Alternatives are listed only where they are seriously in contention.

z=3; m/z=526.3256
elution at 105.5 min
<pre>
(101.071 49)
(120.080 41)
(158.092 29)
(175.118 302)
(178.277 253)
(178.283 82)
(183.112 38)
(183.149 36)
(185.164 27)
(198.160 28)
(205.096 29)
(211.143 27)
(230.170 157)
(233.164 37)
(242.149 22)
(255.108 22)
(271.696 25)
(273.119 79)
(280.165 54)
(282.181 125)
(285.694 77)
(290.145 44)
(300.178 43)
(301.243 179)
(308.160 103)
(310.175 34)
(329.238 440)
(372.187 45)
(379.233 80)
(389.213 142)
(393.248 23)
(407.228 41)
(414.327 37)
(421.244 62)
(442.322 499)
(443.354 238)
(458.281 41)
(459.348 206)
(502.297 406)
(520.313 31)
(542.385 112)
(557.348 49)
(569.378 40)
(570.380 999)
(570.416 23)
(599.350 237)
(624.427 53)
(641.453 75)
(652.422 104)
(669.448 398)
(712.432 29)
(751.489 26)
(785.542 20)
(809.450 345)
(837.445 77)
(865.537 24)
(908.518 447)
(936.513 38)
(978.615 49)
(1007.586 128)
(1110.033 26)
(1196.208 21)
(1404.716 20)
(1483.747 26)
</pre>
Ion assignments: 101.071 immonium Q | 158.092 y1-NH3 | 175.118 y1 | 183.149 internal LP-CO | 211.143 internal LP | 230.170 cleaved tag | 242.149 internal LQ | 273.119 y2-NH3 | 290.145 y2 | 300.178 y5++ | 301.243 a1 | 308.160 internal N(-nh3)LP | 310.175 internal VN(-nh3)L | 329.238 b1 | 372.187 y3-NH3 | 389.213 y3 | 407.228 internal VN(-nh3)LP | 414.327 a2 | 421.244 internal N(-nh3)LPI | 442.322 b2 | 502.297 y4 | 542.385 a3 | 570.380 b3 | 599.350 y5 | 641.453 a4 | 652.422 b4-NH3 | 669.448 b4 | 712.432 y6 | 751.489 b5-NH3 | 809.450 y7 | 865.537 b6 | 908.518 y8 | 978.615 b7 | 1007.586 y9
Top hit: (tmt)-VLQVVN(-nh3)LPIVDR, probability 70%

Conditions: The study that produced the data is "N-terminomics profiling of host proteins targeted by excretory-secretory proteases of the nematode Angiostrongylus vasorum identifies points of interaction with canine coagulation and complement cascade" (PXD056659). The study covers Canis lupus familiaris and Angiostrongylus vasorum. Protease for the digest: trypsin. The fragmentation method was HCD, and the measurements were made on Orbitrap Fusion Lumos.